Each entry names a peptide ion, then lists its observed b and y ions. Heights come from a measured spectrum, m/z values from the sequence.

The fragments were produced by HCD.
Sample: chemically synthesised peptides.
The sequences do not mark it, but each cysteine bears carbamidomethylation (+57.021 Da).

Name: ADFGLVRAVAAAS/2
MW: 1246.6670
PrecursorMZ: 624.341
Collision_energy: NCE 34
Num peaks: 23
106.050 41 y(1)
177.087 76 y(2)
187.071 29 b(2)
248.124 5 y(3)
334.140 12 b(3)
380.211 7 b(7) 2+
391.161 14 b(4)
415.730 21 b(8) 2+
465.264 15 b(9) 2+
500.782 7 b(10) 2+
504.245 9 b(5)
603.314 5 b(6)
645.368 22 y(7)
744.436 46 y(8)
759.415 25 b(7)
830.452 46 b(8)
857.520 33 y(9)
914.542 48 y(10)
929.520 56 b(9)
1000.557 92 b(10)
1061.610 16 y(11)
1071.595 100 b(11)
1142.632 10 b(12)

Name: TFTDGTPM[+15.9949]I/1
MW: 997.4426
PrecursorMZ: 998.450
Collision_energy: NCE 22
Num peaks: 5
376.190 100 y(3)
477.238 2 y(4)
623.267 6 b(6)
750.334 5 y(7)
867.355 4 b(8)

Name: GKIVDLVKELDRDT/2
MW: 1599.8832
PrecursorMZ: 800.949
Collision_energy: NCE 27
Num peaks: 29
120.066 2 y(1)
186.124 73 b(2)
299.208 53 b(3)
391.194 52 y(3)
398.276 45 b(4)
488.259 3 y(8) 2+
506.221 15 y(4)
513.303 52 b(5)
544.801 4 y(9) 2+
602.314 9 y(10) 2+
619.305 30 y(5)
626.387 34 b(6)
651.849 46 y(11) 2+
683.906 24 b(12) 2+
708.391 89 y(12) 2+
725.456 49 b(7)
741.420 79 b(13) 2+
748.347 68 y(6)
772.438 9 y(13) 2+
853.551 14 b(8)
876.442 100 y(7)
975.511 68 y(8)
982.593 10 b(9)
1088.595 59 y(9)
1095.677 7 b(10)
1203.622 81 y(10)
1210.704 21 b(11)
1302.690 65 y(11)
1415.774 14 y(12)

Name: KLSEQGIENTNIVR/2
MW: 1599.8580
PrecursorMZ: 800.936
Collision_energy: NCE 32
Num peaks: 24
175.119 24 y(1)
242.186 18 b(2)
274.187 9 y(2)
329.218 9 b(3)
387.271 4 y(3)
458.261 9 b(4)
501.314 9 y(4)
572.309 2 y(10) 2+
586.320 7 b(5)
602.362 11 y(5)
716.405 29 y(6)
736.889 2 y(13) 2+
756.425 9 b(7)
845.448 56 y(7)
885.468 7 b(8)
958.532 20 y(8)
1015.553 91 y(9)
1143.612 44 y(10)
1214.601 4 b(11)
1272.654 27 y(11)
1327.685 2 b(12)
1359.686 100 y(12)
1426.754 4 b(13)
1472.770 36 y(13)

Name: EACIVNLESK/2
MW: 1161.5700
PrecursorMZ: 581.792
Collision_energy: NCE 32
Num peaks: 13
147.113 4 y(1)
201.087 6 b(2)
234.145 25 y(2)
361.118 19 b(3)
363.187 13 y(3)
474.202 1 b(4)
476.271 14 y(4)
481.752 9 y(8) 2+
590.314 48 y(5)
689.383 100 y(6)
802.467 42 y(7)
962.498 22 y(8)
1033.535 2 y(9)

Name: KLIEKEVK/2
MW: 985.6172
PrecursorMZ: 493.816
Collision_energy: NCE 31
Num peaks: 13
147.113 24 y(1)
242.186 8 b(2)
246.181 29 y(2)
355.270 8 b(3)
371.229 8 b(6) 2+
375.224 7 y(3)
429.768 8 y(7) 2+
503.319 21 y(4)
632.361 24 y(5)
741.451 11 b(6)
745.445 100 y(6)
840.519 24 b(7)
858.529 83 y(7)

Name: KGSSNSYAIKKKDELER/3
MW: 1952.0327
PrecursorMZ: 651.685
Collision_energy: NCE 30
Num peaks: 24
175.119 18 y(1)
186.124 5 b(2)
417.246 9 y(3)
459.256 23 y(7) 2+
523.304 18 y(8) 2+
546.288 23 y(4)
579.846 5 y(9) 2+
582.822 23 b(11) 2+
646.870 14 b(12) 2+
661.315 36 y(5)
704.383 9 b(13) 2+
724.326 5 b(7)
740.412 5 y(12) 2+
789.410 50 y(6)
795.363 18 b(8)
797.433 9 y(13) 2+
840.949 9 y(14) 2+
884.465 23 y(15) 2+
889.968 9 b(16) 2+
908.447 32 b(9)
912.976 100 y(16) 2+
917.505 41 y(7)
1036.542 14 b(10)
1045.600 14 y(8)

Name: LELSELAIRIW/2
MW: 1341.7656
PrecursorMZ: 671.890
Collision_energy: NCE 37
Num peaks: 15
205.097 10 y(1)
243.134 98 b(2)
318.181 8 y(2)
356.218 7 b(3)
443.250 6 b(4)
474.282 26 y(3)
572.293 3 b(5)
587.366 31 y(4)
658.404 61 y(5)
771.488 63 y(6)
900.530 42 y(7)
987.562 100 y(8)
1025.599 9 b(9)
1100.646 70 y(9)
1229.689 13 y(10)